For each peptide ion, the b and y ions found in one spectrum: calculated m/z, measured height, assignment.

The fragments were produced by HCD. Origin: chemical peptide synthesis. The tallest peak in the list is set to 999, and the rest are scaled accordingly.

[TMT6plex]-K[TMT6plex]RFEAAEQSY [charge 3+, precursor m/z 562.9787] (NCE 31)
182.081  619 "y1"
269.113  380 "y2"
372.268  20 "b2^2+"
510.324  70 "b4^2+"
545.842  50 "b5^2+"
581.361  240 "b6^2+"
645.882  999 "b7^2+"
709.911  879 "b8^2+"
753.427  260 "b9^2+"

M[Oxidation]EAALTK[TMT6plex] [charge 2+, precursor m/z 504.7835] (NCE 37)
277.085  569 "b2"
348.122  609 "b3"
376.276  410 "y1"
419.159  140 "b4"
477.323  999 "y2"
590.407  639 "y3"
661.445  649 "y4"
732.482  430 "y5"
861.524  60 "y6"

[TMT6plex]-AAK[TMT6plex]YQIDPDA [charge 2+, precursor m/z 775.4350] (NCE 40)
205.082  70 "y2"
301.207  320 "b1"
302.135  300 "y3"
372.244  210 "b2"
417.162  50 "y4"
510.816  999 "b5^2+"
567.358  140 "b6^2+"
624.871  999 "b7^2+"
729.502  110 "b3"
730.911  60 "b9^2+"
892.566  70 "b4"
1020.624  120 "b5"
1133.708  20 "b6"
1248.735  40 "b7"

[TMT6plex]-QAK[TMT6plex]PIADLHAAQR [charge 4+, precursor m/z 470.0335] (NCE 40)
175.119  200 "y1"
291.659  310 "y5^2+"
303.178  40 "y2"
348.201  30 "y6^2+"
358.229  130 "b1"
374.215  210 "y3"
393.766  400 "b3^2+"
442.292  30 "b4^2+"
445.252  729 "y4"
498.834  140 "b5^2+"
534.352  80 "b6^2+"
582.311  170 "y5"
591.866  999 "b7^2+"
648.408  60 "b8^2+"
695.395  50 "y6"
786.524  20 "b3"
810.422  30 "y7"
881.459  40 "y8"
994.543  10 "y9"
1091.596  30 "y10"

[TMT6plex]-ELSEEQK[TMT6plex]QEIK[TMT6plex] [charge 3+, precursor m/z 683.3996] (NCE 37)
359.213  949 "b1"
376.276  939 "y1"
472.297  480 "b2"
489.360  539 "y2"
552.363  220 "y5^2+"
559.329  310 "b3"
616.392  320 "y6^2+"
618.402  490 "y3"
651.869  400 "b7^2+"
680.914  280 "y7^2+"
688.371  500 "b4"
715.898  300 "b8^2+"
745.435  140 "y8^2+"
746.461  440 "y4"
780.419  999 "b9^2+"
788.951  509 "y9^2+"
817.414  470 "b5"
836.962  340 "b10^2+"
845.493  480 "y10^2+"

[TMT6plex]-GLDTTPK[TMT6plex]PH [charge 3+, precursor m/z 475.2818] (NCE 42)
156.077  999 "y1"
253.130  390 "y2"
287.192  210 "b1"
400.276  230 "b2"
515.303  859 "b3"
616.350  220 "b4"
707.440  40 "y4"
717.398  110 "b5"

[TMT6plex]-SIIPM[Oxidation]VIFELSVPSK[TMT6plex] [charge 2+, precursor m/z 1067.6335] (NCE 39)
317.202  480 "b1"
376.276  180 "y1"
430.286  869 "b2"
463.308  50 "y2"
543.370  699 "b3"
560.361  999 "y3"
640.423  20 "b4"
659.429  120 "y4"
746.461  120 "y5"
787.459  60 "b5"
859.545  80 "y6"
886.527  50 "b6"
988.588  40 "y7"
999.611  20 "b7"
1135.656  50 "y8"
1248.740  20 "y9"
1275.722  10 "b9"

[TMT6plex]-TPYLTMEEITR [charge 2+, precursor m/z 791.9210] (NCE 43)
175.119  839 "y1"
276.167  230 "y2"
331.218  999 "b1"
389.251  420 "y3"
518.293  390 "y4"
591.334  360 "b3"
647.336  110 "y5"
704.418  290 "b4"
778.376  150 "y6"
805.466  310 "b5"
879.424  280 "y7"
936.506  110 "b6"
992.508  160 "y8"
1065.549  140 "b7"
1155.571  150 "y9"
1194.591  80 "b8"
1252.624  529 "y10"

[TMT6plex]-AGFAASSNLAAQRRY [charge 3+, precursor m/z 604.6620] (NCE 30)
182.081  272 "y1"
301.207  394 "b1"
338.182  197 "y2"
358.229  197 "b2"
439.254  136 "y7^2+"
505.297  424 "b3"
539.791  136 "y9^2+"
576.334  908 "b4"
647.371  999 "b5"
654.344  227 "y12^2+"
734.403  363 "b6"
737.902  288 "b13^2+"
756.389  681 "y14^2+"
821.435  227 "b7"
935.478  666 "b8"